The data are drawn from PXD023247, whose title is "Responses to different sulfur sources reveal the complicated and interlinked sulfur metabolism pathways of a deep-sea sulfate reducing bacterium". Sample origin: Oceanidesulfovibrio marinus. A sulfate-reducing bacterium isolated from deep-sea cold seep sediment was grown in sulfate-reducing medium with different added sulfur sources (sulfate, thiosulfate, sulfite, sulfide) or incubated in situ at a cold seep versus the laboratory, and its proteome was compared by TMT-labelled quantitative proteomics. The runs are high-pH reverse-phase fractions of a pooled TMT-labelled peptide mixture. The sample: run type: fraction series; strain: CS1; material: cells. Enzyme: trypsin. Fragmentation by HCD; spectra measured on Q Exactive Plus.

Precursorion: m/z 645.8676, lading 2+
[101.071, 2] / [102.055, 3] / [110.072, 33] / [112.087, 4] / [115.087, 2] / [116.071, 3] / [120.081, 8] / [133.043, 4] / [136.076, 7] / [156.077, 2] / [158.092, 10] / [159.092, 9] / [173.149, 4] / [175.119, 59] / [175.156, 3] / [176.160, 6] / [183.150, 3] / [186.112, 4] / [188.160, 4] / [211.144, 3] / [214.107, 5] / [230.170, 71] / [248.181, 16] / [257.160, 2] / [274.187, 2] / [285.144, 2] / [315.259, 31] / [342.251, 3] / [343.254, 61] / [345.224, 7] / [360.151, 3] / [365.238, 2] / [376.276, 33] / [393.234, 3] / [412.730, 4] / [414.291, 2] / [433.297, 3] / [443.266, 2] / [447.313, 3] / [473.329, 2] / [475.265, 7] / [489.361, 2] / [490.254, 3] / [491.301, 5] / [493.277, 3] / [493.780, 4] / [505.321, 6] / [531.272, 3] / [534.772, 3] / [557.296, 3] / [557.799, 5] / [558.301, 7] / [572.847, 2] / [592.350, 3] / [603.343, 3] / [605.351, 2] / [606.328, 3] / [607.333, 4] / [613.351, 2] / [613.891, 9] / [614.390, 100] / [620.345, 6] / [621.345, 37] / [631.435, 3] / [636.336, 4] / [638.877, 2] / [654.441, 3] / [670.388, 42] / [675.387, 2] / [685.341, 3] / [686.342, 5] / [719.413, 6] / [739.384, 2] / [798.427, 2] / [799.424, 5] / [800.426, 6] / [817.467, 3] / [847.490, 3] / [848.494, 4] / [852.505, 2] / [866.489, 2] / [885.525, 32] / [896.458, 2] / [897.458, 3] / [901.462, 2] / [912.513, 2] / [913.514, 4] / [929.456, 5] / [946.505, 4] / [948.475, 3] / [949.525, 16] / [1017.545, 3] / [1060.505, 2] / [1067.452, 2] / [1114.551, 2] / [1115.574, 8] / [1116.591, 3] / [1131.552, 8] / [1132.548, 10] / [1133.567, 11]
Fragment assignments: 102.055 = imm. E | 112.087 = imm. R-NH3 | 136.076 = imm. Y | 158.092 = y(1)-NH3 | 175.119 = y(1) | 230.170 = tag ion | 257.160 = y(2)-NH3 | 274.187 = y(2) | 315.259 = a(1) | 343.254 = b(1) | 345.224 = y(3) | 621.345 = b(3) | 670.388 = y(6) | 817.467 = b(5) | 946.505 = b(6) | 948.475 = y(8) | 1017.545 = b(7)
Proposed sequence: (tmt)-LYDPVEAVR (confidence 99%)
PTMs: a TMT 6/10/11-plex tag on the N-terminus
Mass error: +1.9 ppm
Intensity explained: 40%